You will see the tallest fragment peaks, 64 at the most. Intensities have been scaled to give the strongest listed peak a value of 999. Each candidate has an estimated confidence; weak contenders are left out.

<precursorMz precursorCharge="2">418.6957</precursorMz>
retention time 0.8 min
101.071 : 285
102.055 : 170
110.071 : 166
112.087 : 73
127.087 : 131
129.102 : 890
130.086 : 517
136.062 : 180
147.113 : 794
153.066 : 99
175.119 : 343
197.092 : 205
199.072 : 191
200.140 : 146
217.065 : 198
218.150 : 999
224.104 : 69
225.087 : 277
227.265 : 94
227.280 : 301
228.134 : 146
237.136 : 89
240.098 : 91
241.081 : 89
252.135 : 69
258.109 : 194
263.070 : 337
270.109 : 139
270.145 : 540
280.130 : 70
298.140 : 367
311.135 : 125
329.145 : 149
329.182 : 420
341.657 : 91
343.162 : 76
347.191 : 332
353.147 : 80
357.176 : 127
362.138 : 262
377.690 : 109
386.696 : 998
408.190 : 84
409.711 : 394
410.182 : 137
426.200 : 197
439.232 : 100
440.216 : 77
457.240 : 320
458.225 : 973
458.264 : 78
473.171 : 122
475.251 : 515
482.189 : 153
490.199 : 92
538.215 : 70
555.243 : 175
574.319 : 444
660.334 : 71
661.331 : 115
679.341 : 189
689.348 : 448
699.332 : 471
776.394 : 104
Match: M(ox)DVQEAK (0.99)
Molecular formula: C33H57N9O14S
Monoisotopic mass: 835.3746 Da
Share of listed intensity explained: 67%
Bonds covered: 6 of 6
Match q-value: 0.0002
Measured neutral mass: 835.377 Da
Cleavage: one end was not made by the enzyme
Peaks accounted for: Q immonium at 101.071 | E immonium at 102.055 | y(1)-H2O at 129.102 | y(1)-NH3 at 130.086 | y(1) at 147.113 | b(2)-CH4SO at 199.072 | y(2)-H2O at 200.140 | y(2) at 218.150 | VQ internal at 228.134 | QE-H2O internal at 240.098 | QE internal at 258.109 | b(2) at 263.070 | b(3)-CH4SO at 298.140 | QEA-H2O internal at 311.135 | QEA internal at 329.145 | y(3)-H2O at 329.182 | DVQ internal at 343.162 | y(3) at 347.191 | VQE internal at 357.176 | b(3) at 362.138 | precursor-CH4SO²⁺ at 386.696 | precursor-NH3²⁺ at 410.182 | b(4)-CH4SO at 426.200 | y(4)-H2O at 457.240 | y(4)-NH3 at 458.225 | b(4)-NH3 at 473.171 | y(4) at 475.251 | b(4) at 490.199 | b(5)-CH4SO at 555.243 | y(5) at 574.319 | y(6) at 689.348

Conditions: Protease: trypsin. Fragmented using HCD.